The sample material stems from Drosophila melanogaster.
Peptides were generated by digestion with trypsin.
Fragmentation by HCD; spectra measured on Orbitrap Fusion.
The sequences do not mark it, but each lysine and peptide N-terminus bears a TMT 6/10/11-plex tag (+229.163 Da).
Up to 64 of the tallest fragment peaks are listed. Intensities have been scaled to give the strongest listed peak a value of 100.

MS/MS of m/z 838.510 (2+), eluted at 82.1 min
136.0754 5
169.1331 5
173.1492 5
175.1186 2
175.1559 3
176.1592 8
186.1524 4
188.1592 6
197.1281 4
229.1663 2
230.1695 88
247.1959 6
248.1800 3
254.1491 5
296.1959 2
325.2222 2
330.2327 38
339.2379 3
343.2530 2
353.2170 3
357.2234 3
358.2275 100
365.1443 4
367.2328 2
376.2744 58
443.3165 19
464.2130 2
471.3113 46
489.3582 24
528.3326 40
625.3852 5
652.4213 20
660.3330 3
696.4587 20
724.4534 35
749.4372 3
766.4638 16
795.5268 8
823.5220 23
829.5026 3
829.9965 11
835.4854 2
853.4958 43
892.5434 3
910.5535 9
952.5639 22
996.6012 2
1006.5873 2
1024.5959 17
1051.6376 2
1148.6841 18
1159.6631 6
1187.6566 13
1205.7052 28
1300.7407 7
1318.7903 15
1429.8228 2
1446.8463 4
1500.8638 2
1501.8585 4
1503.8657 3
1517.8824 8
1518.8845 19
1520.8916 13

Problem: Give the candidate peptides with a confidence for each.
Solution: QLGPVVSNYIK, secure, 99%

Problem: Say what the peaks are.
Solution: 376.27 -> y1 | 489.36 -> y2 | 652.42 -> y3 | 766.46 -> y4 | 853.50 -> y5 | 952.56 -> y6 | 1051.64 -> y7 | 1148.68 -> y8 | 1205.71 -> y9 | 1318.79 -> y10 | 358.23 -> b1 | 471.31 -> b2 | 528.33 -> b3 | 625.39 -> b4 | 724.45 -> b5 | 823.52 -> b6 | 910.55 -> b7 | 1024.60 -> b8 | 1187.66 -> b9 | 1300.74 -> b10 | 749.44 -> y4-NH3 | 835.49 -> y5-H2O | 892.54 -> b7-H2O | 1006.59 -> b8-H2O | 330.23 -> a1 | 443.32 -> a2 | 696.46 -> a5 | 795.53 -> a6 | 996.60 -> a8 | 1159.66 -> a9 | 829.50 -> prec-H2O(2+) | 830.00 -> prec-NH3(2+) | 169.13 -> internal PV-CO | 197.13 -> internal PV | 254.15 -> internal GPV | 296.20 -> internal PVV | 353.22 -> internal GPVV | 365.14 -> internal SNY | 367.23 -> internal LGPV | 464.21 -> internal VSNY | 660.33 -> internal PVVSNY | 136.08 -> immonium Y | 230.17 -> whole tag

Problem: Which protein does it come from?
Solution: Translation initiation factor eIF2B subunit epsilon (EG:86E4.1, O46090), residues 575 to 585 (other genes whose proteins hold it: 1).

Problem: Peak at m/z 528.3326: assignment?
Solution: The ion b3 accounts for m/z 528.3326: the first 3 residues (QLG), charge 1+.

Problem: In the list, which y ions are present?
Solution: y1, y2, y3, y4, y5, y6, y7, y8, y9 and y10.

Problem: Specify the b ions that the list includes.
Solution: b1, b2, b3, b4, b5, b6, b7, b8, b9 and b10.